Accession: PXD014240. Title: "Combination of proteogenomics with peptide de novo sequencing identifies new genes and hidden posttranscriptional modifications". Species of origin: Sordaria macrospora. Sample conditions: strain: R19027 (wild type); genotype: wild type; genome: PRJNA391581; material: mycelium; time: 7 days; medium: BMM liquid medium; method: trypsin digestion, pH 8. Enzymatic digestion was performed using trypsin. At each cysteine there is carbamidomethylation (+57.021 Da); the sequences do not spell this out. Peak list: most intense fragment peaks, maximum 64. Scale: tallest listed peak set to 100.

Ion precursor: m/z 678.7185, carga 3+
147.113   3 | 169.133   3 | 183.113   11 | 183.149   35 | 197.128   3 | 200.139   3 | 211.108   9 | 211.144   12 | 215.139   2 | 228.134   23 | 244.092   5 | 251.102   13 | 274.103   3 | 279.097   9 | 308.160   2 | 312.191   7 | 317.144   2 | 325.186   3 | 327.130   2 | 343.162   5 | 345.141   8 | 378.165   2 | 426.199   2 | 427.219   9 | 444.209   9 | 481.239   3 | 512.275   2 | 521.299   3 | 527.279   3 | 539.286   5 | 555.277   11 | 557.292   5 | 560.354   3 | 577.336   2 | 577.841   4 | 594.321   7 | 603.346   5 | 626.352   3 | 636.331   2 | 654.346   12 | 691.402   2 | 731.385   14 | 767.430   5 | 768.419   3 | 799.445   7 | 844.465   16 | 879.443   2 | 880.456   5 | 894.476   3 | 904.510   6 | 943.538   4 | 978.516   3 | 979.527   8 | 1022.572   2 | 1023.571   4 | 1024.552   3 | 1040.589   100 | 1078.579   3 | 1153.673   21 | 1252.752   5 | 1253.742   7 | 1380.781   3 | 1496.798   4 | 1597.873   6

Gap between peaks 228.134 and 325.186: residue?
Delta = 97.052; match: proline (P) (residue mass 97.053).

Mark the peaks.
147.113: y1 +K
481.239: y4 +NGY
594.321: y5 +L
731.385: y6 +H
844.465: y7 +L
943.538: y8 +V
1040.589: y9 +P
1153.673: y10 +L
577.336: y10(2+)
1252.752: y11 +V
1380.781: y13 +GA
228.134: b2 +LN
325.186: b3 +P
654.346: b6 +ITD
1023.571: y9-NH3
211.108: b2-NH3
308.160: b3-NH3
521.299: b5-H2O
636.331: b6-H2O
200.139: a2
626.352: a6
169.133: int. PV-CO
183.149: int. PI-CO
197.128: int. PV
211.144: int. PI
215.139: int. IT
244.092: int. DGA
274.103: int. TDG
312.191: int. PIT
343.162: int. DGAV
345.141: int. TDGA
427.219: int. PITD
555.277: int. PITDGA
560.354: int. PVLHL

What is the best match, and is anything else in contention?
LNPITDGAVLPVLHLNGYK (confident, 99%)

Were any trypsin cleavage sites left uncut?
It has none.

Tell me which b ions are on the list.
b2, b3 and b6.

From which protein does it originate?
Phosphoketolase (SMACR_06396, A0A8S8ZI62), residues 210 to 228.